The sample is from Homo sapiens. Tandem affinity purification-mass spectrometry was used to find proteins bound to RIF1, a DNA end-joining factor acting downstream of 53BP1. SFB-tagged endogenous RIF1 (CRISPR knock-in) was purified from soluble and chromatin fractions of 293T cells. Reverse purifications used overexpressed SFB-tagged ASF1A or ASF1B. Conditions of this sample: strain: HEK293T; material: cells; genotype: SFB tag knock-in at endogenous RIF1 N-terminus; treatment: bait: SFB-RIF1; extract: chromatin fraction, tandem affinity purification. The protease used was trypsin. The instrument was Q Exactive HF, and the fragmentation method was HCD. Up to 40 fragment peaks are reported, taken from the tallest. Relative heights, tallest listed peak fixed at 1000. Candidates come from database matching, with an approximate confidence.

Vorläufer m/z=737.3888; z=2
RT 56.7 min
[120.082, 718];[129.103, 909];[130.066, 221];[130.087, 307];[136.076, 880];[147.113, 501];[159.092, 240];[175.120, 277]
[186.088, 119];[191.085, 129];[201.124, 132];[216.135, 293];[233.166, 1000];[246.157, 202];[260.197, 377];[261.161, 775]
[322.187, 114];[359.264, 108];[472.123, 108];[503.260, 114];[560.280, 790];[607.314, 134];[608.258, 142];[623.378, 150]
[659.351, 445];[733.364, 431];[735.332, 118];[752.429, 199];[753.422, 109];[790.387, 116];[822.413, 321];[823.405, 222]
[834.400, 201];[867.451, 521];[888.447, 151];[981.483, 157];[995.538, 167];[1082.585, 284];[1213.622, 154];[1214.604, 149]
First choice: LFMSKN(+0.98)ETYVLK (confidence 99%)
Mods: deamidation on N6; Elemental formula: C68H108N14O20S; Precursor error: +3.1 ppm; Share of listed intensity explained: 60%; Bond coverage: 9 of 11; Source protein: Telomere-associated protein RIF1 (RIF1, Q5UIP0); Protein positions: 240-251; Observed mass: 1472.763 Da; Order not fixed by the main ion series: L1-F2, T8-Y9
Ions assigned: 147.113: y1; 260.197: y2; 359.264: y3; 623.378: y5; 752.429: y6; 867.451: y7; 995.538: y8; 1082.585: y9; 1213.622: y10; 607.314: y10^2; 261.161: b2; 129.103: y1-H2O; 130.087: y1-NH3; 233.166: a2; 216.135: internal SK; 120.082: immonium F; 136.076: immonium Y